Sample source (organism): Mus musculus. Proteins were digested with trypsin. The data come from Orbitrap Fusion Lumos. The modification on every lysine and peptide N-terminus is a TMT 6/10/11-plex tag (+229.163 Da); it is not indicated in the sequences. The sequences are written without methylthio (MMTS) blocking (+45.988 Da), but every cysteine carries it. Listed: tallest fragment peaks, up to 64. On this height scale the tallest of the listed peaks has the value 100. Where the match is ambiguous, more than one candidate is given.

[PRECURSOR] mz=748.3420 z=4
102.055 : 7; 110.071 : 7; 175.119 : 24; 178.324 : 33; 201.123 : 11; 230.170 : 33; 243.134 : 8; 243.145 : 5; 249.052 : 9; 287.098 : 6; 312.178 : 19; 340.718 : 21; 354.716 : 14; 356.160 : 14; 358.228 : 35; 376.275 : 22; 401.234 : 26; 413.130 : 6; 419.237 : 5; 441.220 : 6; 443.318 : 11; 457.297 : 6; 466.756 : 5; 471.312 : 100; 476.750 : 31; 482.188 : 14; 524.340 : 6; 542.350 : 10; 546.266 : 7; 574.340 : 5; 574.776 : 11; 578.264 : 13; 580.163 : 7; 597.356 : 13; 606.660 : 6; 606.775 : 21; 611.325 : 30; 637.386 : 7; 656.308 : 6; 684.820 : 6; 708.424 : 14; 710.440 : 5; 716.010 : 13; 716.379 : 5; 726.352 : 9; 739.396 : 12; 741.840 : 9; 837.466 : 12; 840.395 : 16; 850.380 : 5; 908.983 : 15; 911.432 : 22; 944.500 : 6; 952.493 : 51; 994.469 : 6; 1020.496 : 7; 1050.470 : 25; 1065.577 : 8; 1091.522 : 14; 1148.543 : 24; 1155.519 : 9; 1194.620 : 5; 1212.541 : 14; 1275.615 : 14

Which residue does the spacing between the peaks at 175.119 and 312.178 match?
A gap of 137.059 fits histidine (H), residue mass 137.059.

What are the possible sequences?
QIPS[+79.9663]AEDLETDGGGVGPM[+15.9949]ANDGLEHR, probability 0.99

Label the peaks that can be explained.
immonium E 102.055, immonium H 110.071, y1 175.119, tag ion 230.170, int LE 243.134, int NDG 287.098, y2 312.178, b1 358.228, y3 441.220, a2 443.318, b2 471.312, y10-CH4SO++ 546.266, y11-CH4SO++ 574.776, y10++ 578.264, int PS[+79.9663]AED 580.163, y11++ 606.775, y5 611.325, b4-H3PO4 637.386, y12++ 656.308, y13++ 684.820, b5-H3PO4 708.424, y6 726.352, y15++ 741.840, b6-H3PO4 837.466, y7 840.395, y8 911.432, b7-H3PO4 952.493, y9-CH4SO 994.469, b7 1050.470, b8-H3PO4 1065.577, y10-CH4SO 1091.522, y11-CH4SO 1148.543, y10 1155.519, b9-H3PO4 1194.620, y11 1212.541

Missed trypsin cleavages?
Count: 0.

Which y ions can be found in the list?
y1, y2, y3, y5, y6, y7, y8, y10, y11, y12, y13 and y15.

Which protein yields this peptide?
Histone deacetylase 7 (Hdac7, Q8C2B3), residues 395 to 420; the same sequence is also encoded elsewhere (other genes: 1).

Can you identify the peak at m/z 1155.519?
The annotation at m/z 1155.519 is y10, which stands for the last 10 residues (PMANDGLEHR), charge 1+.